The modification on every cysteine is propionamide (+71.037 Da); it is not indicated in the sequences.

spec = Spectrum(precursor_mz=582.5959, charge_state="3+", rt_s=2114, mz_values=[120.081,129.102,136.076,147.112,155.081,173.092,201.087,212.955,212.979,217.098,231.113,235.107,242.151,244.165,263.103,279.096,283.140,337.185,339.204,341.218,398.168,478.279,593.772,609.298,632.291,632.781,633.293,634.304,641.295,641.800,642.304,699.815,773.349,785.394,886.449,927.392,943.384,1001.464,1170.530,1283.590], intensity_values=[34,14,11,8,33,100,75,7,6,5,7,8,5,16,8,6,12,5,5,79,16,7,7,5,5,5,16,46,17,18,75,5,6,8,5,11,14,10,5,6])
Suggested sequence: AEFDPGQDTYQH[+15.9949]PPK
P(correct): 40%
Observed mass: 1744.766 Da
Fragment ions:
120.081: imm. F
129.102: y_1-H2O
136.076: imm. Y
147.112: y_1
155.081: internal PG
173.092: a_2
201.087: b_2
235.107: internal FD-CO
244.165: y_2
263.103: internal FD
283.140: internal PGQ
341.218: y_3
398.168: internal DPGQ
593.772: y_10++
633.293: y_11-H2O++
642.304: y_11++
699.815: y_12++
773.349: y_13++
785.394: y_6
886.449: y_7
943.384: b_9-H2O
1001.464: y_8
1283.590: y_11

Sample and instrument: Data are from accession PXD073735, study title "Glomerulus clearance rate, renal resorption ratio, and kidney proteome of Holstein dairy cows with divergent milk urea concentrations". Sampled organism(s): Bos taurus. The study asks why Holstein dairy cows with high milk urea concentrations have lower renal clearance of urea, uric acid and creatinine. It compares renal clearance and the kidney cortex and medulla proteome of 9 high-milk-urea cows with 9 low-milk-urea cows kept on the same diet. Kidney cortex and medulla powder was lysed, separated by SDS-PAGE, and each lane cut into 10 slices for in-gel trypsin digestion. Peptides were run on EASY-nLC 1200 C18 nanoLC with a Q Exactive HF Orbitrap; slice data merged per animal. Recorded for this sample: strain: German Holstein; material: kidney cortex and medulla; medium: total mixed ration, 15% crude protein. Peptides were generated by digestion with trypsin. Instrument used: Q Exactive HF.